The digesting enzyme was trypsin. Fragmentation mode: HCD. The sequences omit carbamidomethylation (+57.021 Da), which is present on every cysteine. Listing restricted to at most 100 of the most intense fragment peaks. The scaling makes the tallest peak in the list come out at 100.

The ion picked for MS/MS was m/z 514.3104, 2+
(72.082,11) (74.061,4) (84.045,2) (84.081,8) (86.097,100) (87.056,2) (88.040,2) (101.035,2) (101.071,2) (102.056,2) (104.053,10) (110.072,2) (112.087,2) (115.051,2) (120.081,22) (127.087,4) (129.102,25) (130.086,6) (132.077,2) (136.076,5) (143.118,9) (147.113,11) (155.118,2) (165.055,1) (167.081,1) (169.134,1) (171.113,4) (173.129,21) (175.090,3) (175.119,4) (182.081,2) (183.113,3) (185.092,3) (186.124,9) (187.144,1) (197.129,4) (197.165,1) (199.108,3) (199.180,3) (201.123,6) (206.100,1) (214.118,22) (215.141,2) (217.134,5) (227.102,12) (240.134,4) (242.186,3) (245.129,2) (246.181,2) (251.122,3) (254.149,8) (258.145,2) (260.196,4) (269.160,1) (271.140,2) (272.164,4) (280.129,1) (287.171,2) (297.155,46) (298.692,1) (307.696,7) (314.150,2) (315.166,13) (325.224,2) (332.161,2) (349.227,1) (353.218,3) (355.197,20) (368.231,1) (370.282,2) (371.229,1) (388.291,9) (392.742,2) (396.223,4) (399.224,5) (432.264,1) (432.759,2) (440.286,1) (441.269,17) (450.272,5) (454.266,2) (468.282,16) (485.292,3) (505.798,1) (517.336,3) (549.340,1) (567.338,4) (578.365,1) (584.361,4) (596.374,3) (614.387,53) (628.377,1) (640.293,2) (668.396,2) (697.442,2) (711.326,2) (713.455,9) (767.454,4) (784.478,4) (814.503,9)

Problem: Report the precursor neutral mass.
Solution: 1026.606 Da, obtained as 2 × (m/z − 1.00728).

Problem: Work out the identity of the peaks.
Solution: y1 +K (147.113) | y2 +L (260.196) | y3 +K (388.291) | y4 +E (517.336) | y5 +P (614.387) | y5++ (307.696) | y6 +V (713.455) | y7 +T (814.503) | b1 +[Carbamyl]-G (101.035) | b2 +I (214.118) | b3 +T (315.166) | y1-H2O (129.102) | y1-NH3 (130.086) | y2-H2O (242.186) | y3-H2O (370.282) | y5-H2O (596.374) | y5-H2O++ (298.692) | b3-H2O (297.155) | b4-H2O (396.223) | a2 (186.124) | a3 (287.171) | precursor-NH3++ (505.798) | int. VP-CO (169.134) | int. TV-CO (173.129) | int. TV-H2O (183.113) | int. IT-CO (187.144) | int. VP (197.129) | int. PE-CO (199.108) | int. TV (201.123) | int. IT (215.141) | int. PE (227.102) | int. EK-H2O (240.134) | int. EK (258.145) | int. EKL-H2O (353.218) | int. PEK (355.197) | int. EKL (371.229) | int. VPEK (454.266) | int. PEKL (468.282) | imm(V) (72.082) | imm(T) (74.061) | imm(E-H2O) (84.045) | imm(K-NH3) (84.081) | imm(L/I) (86.097) | imm(E) (102.056)

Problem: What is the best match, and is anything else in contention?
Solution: [Carbamyl]-GITVPEKLK, probability 0.99

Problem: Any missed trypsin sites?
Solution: The missed-cleavage count is 1, with no cut after K7.

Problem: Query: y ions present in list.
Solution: y1, y2, y3, y4, y5, y6 and y7.